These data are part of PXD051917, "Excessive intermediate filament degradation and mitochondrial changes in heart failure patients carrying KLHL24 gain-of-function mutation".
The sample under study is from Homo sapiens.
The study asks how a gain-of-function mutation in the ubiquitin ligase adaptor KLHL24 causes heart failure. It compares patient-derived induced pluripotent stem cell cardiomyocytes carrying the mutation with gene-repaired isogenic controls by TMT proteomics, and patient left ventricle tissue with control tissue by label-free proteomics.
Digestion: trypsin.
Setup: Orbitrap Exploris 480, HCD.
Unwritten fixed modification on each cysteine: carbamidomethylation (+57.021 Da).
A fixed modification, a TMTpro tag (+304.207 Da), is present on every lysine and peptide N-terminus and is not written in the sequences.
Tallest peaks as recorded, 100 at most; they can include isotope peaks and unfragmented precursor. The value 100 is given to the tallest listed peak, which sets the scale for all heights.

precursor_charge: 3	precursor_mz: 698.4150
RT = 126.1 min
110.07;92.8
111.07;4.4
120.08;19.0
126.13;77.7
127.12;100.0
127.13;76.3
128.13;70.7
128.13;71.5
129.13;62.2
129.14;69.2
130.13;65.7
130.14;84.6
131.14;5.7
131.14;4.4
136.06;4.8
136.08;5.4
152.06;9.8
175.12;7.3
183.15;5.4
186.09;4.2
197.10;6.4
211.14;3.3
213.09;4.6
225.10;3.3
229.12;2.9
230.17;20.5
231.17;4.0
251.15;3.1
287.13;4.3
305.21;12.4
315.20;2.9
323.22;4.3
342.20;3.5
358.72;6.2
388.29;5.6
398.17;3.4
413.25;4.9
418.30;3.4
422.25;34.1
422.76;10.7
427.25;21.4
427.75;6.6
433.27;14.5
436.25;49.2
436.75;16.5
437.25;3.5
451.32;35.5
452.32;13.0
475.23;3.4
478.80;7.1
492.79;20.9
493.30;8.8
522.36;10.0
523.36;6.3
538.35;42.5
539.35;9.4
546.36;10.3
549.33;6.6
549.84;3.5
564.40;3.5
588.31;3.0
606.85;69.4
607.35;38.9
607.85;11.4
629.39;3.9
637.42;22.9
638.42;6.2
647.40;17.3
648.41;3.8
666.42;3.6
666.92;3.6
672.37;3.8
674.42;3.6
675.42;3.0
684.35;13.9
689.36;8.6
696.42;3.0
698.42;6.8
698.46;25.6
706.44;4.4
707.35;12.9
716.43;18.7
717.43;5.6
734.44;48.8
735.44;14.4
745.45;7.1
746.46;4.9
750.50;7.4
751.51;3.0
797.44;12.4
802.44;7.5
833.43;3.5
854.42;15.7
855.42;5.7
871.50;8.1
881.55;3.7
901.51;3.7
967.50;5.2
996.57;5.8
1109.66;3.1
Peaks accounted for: y1 = 451.32 | y2 = 538.35 | y3 = 637.42 | y4 = 750.50 | y5 = 881.55 | y6 = 996.57 | y7 = 1109.66 | b1 = 433.27 | b2 = 546.36 | b3 = 647.40 | b4 = 734.44 | b5 = 871.50 | b5++ = 436.25 | b6++ = 492.79 | b7++ = 549.33 | b8++ = 606.85 | b9++ = 672.37 | b3-H2O = 629.39 | b4-H2O = 716.43 | b5-H2O++ = 427.25 | a4 = 706.44 | int. SH-CO = 197.10 | int. SH = 225.10 | int. LD = 229.12 | int. HL = 251.15 | int. LLD = 342.20 | immonium H = 110.07 | tag ion = 305.21 | reporter = 126.13 | reporter = 127.12 | reporter = 127.13 | reporter = 128.13 | reporter = 128.13 | reporter = 129.13 | reporter = 129.14 | reporter = 130.13 | reporter = 130.14 | reporter = 131.14 | reporter = 131.14 | immonium H 13C = 111.07 | b5-H2O++ 13C = 427.75 | b5++ 13C = 436.75 | b5++ 13C2 = 437.25 | y1 13C = 452.32 | b6++ 13C = 493.30 | y2 13C = 539.35 | b7++ 13C = 549.84 | b8++ 13C = 607.35 | b8++ 13C2 = 607.85 | y3 13C = 638.42 | b3 13C = 648.41 | b4-H2O 13C = 717.43 | b4 13C = 735.44 | y4 13C = 751.51
Ranked matches:
- QITSHLLDMLVSK | confident
Molecular formula: C81[13C]14H163N19[15N]4O26S
Share of listed intensity explained: 80%
Cleavages seen: 12 of 12
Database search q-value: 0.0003
Species: Homo sapiens